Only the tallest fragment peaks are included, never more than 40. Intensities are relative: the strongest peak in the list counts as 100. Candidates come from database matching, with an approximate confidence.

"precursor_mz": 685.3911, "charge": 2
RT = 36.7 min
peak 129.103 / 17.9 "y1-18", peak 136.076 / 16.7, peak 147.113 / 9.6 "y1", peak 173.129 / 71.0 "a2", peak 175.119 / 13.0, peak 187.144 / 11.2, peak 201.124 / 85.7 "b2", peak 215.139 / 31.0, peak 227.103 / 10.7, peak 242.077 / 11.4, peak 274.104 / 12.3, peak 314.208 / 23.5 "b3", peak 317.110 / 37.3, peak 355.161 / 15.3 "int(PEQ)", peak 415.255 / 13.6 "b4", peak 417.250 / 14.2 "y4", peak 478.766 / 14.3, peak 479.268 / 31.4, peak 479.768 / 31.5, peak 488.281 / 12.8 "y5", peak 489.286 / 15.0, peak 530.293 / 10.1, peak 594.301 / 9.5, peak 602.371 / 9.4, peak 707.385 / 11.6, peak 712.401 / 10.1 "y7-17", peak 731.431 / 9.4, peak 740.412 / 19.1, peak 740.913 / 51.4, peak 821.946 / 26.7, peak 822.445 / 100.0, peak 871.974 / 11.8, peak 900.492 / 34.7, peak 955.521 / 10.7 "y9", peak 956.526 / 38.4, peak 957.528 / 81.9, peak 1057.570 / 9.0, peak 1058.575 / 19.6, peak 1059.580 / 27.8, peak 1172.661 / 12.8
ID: SLLTPEQIAAAQK, confident, 99%
Formula: C60H104N16O20
Monoisotopic mass: 1368.7613 Da
Mass error: +4.6 ppm
Matched intensity: 28%
Backbone bonds with an ion: 6 of 12
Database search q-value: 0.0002
Stretches of unproven order: S1-L2, P5-I8, A10-Q12

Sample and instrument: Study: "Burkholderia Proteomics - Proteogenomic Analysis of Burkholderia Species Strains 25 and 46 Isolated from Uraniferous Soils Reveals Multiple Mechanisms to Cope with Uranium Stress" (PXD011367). Biological source: Burkholderia sp. H5.7(2011). Sample conditions: strain: SRS-46; genome: SAMN08567954; material: cells; treatment: uranyl nitrate; dose: 1000 µM uranium; time: 1 day; medium: 4 M medium with 0.04% yeast extract. The sample was digested using trypsin. Instrument | Q Exactive.